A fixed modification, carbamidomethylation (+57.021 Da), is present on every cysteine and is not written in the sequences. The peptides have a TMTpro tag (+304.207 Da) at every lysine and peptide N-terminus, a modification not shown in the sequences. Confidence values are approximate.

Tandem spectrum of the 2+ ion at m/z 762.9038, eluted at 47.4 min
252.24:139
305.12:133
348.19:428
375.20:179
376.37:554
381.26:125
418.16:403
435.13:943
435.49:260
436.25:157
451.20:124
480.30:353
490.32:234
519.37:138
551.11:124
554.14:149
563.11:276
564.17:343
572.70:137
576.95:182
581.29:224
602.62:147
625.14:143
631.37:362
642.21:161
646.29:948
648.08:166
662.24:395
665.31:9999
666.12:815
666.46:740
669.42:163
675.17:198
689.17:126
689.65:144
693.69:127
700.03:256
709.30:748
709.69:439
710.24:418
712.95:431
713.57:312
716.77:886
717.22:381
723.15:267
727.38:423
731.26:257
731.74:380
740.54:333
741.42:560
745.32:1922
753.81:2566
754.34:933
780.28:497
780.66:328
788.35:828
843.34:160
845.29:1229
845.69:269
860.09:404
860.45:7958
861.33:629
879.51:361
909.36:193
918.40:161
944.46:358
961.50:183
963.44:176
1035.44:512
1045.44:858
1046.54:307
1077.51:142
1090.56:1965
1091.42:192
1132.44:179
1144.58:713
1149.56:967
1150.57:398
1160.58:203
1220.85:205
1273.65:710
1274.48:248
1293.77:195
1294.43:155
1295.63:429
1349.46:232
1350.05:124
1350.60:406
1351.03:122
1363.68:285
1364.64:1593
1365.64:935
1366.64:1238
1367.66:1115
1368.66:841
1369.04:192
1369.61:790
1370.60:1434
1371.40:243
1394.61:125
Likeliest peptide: ANGVVDTEPYR
Certainty: 0.99
Molecular formula: C60[13C]7H106N16[15N]2O22
Precursor mass error: +1.7 ppm
Intensity explained: 52%
Bonds covered: 8 of 10
From protein: Phosphoserine aminotransferase (serC, A0A291QAX7)
Protein's organism: Streptomyces formicae
Order not fixed by the main ion series: G3-V4, P9-Y10
Peaks accounted for:
* 348.19 = a1
* 376.37 = b1
* 418.16 = y3-NH3
* 435.13 = y3
* 490.32 = b2
* 564.17 = y4
* 646.29 = b4
* 665.31 = y5
* 666.12 = y5 iso1
* 727.38 = b5-H2O
* 745.32 = b5
* 753.81 = precursor-H2O 2+
* 780.28 = y6
* 860.45 = b6
* 879.51 = y7
* 944.46 = b7-NH3
* 1035.44 = y9
* 1090.56 = b8
* 1091.42 = b8 iso1
* 1149.56 = y10
* 1150.57 = y10 iso1
* 1350.60 = b10

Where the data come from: Origin (species): Streptomyces formicae. Proteolysis: trypsin. Acquisition details: instrument Orbitrap Eclipse, fragmentation CID. Low-resolution MS/MS; allow 0.5 m/z on fragment masses.